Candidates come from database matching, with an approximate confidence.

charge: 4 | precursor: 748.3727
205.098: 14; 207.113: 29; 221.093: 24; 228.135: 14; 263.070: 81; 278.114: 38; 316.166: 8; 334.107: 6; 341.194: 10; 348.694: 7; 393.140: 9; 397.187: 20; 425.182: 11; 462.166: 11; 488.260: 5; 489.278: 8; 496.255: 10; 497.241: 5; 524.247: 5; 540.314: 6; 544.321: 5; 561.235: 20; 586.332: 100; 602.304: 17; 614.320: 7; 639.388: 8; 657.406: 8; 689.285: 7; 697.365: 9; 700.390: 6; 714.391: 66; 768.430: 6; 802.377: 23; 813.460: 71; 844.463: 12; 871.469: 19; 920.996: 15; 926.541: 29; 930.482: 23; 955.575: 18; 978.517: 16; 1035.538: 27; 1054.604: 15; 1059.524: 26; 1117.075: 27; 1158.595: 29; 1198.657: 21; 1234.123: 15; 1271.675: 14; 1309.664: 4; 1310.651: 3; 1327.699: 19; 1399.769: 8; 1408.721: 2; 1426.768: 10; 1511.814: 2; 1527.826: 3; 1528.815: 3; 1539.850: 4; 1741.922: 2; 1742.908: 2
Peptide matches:
1) GYGFVSFYNDVDVQKIVESQINFHGK [99%]
Molecular formula: C138H200N34O41
Precursor error: +0.2 ppm
Matched intensity: 37%
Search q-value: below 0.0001
From protein: Deleted in azoospermia-like (Dazl, Q64368)
Protein positions: 81-106
Residues the ladder does not order: G1-Y2, S6-F7, D12-V13, S19-I21, H24-K26
Fragment matches:
341.194  y3
488.260  y4
602.304  y5
930.482  y8
1059.524  y9
1158.595  y10
1271.675  y11
1399.769  y12
700.390  y12 2+
1527.826  y13
1741.922  y15
871.469  y15 2+
920.996  y16 2+
978.517  y17 2+
1035.538  y18 2+
1117.075  y19 2+
1234.123  y21 2+
221.093  b2
278.114  b3
425.182  b4
524.247  b5
397.187  a4
496.255  a5
393.140  int. YND
497.241  int. VSFY

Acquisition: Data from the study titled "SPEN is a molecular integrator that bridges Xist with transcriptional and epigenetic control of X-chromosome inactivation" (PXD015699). Taxonomy: Mus musculus. Enzymatic digestion was performed using trypsin. The spectra come from Q Exactive HF-X, and fragmentation was by HCD.